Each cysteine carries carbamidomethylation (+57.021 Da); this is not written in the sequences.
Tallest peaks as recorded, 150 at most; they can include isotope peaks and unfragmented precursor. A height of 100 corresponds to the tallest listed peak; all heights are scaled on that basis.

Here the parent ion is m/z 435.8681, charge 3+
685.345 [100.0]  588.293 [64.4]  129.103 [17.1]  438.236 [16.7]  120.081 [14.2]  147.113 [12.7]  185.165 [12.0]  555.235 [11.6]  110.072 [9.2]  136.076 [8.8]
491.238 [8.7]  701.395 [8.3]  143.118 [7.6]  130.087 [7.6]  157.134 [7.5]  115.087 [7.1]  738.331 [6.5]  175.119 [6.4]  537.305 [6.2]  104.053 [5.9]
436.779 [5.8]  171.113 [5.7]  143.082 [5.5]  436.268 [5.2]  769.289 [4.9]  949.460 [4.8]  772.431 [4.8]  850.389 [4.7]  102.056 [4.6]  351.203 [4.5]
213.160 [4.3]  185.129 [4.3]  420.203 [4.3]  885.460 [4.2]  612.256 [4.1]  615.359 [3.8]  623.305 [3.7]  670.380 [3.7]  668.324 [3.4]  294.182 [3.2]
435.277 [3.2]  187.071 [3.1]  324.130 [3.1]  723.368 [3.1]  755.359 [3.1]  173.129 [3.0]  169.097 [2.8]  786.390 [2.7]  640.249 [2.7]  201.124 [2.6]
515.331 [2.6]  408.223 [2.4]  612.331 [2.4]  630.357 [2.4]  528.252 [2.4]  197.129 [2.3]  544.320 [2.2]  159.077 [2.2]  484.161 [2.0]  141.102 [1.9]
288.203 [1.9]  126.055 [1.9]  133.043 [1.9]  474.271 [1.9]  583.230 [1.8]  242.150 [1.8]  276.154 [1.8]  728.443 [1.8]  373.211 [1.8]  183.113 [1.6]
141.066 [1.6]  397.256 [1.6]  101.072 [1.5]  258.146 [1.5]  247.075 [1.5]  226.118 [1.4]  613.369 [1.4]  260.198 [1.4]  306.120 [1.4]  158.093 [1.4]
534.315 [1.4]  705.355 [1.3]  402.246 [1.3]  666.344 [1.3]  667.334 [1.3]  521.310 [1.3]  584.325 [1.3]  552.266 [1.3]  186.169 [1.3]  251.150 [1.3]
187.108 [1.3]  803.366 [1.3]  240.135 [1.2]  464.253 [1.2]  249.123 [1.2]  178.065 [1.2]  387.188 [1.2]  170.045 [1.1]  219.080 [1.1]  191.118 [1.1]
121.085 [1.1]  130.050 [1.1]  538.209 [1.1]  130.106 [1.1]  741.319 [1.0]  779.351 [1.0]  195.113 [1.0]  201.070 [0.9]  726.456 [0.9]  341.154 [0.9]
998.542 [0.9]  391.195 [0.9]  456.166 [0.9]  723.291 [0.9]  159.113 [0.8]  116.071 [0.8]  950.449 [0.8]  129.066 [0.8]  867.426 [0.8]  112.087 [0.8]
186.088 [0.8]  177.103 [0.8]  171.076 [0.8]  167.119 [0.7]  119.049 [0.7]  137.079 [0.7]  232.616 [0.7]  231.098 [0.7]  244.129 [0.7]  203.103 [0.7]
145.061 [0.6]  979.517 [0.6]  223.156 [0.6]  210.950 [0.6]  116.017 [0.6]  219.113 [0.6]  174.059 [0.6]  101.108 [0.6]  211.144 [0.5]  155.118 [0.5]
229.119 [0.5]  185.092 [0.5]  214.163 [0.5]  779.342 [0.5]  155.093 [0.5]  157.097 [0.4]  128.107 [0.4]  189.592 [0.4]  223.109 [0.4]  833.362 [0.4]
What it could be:
1. GEHCVGEVSGFK [0.99]
Mods: only the fixed ones
Matched intensity: 25%
Measured neutral mass: 1304.582 Da
Stretches of unproven order: G1-E2
Identified fragments:
imm(K)	101.11
imm(E)	102.06
imm(H)	110.07
imm(F)	120.08
imm(F) M+1	121.09
y1-H2O	129.10
y1-NH3	130.09
y1-H2O M+1	130.11
imm(C(cam))	133.04
y1	147.11
a2	159.08
b2	187.07
y2	294.18
b3-H2O	306.12
b3	324.13
y3	351.20
y4	438.24
a4	456.17
b4	484.16
y5	537.31
a5	555.24
b5	583.23
a6	612.26
b6	640.25
y6	666.34
y7-H2O	705.36
y7	723.37
b7	769.29

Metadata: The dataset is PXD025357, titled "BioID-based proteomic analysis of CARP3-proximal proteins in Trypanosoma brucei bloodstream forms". In terms of species, the sample is from Trypanosoma brucei. The sample: material: cells; time: bloodstream form. Digestion was done with trypsin. MS used: Q Exactive. Peaks come from MaxQuant's processed lists, in which most multiply charged fragments are given as 1+.